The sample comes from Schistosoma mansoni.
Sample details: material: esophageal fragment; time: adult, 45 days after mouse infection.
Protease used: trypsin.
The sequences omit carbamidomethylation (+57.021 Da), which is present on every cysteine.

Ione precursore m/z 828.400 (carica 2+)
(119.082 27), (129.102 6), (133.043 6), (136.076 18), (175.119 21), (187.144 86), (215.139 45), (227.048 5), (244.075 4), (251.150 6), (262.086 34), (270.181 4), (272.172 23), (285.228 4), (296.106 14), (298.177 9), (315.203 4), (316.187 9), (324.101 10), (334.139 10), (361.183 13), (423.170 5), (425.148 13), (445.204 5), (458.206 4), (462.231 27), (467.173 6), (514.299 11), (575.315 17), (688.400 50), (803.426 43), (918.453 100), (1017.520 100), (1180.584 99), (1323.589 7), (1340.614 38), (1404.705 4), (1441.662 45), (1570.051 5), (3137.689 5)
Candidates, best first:
- TLTCYVDDLITGER - near certain, 99%
PTMs: only the fixed ones; Theoretical neutral mass: 1654.7872 Da; Explained intensity: 87%; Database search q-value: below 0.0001; Order taken from the database: T1-L2, G12-E13
Peak identities: y1 (175.12); y3 (361.18); y4 (462.23); y5 (575.32); y6 (688.40); y7 (803.43); y8 (918.45); y9 (1017.52); y10 (1180.58); y11 (1340.61); y12 (1441.66); b2 (215.14); b3 (316.19); y4-NH3 (445.20); y11-NH3 (1323.59); b3-H2O (298.18); b4-H2O (458.21); a2 (187.14); internal TC-H2O (244.08); internal TC (262.09); internal CY-CO (296.11); internal CY (324.10); internal CYV (423.17); internal TCY (425.15); C(cam) immonium (133.04); Y immonium (136.08)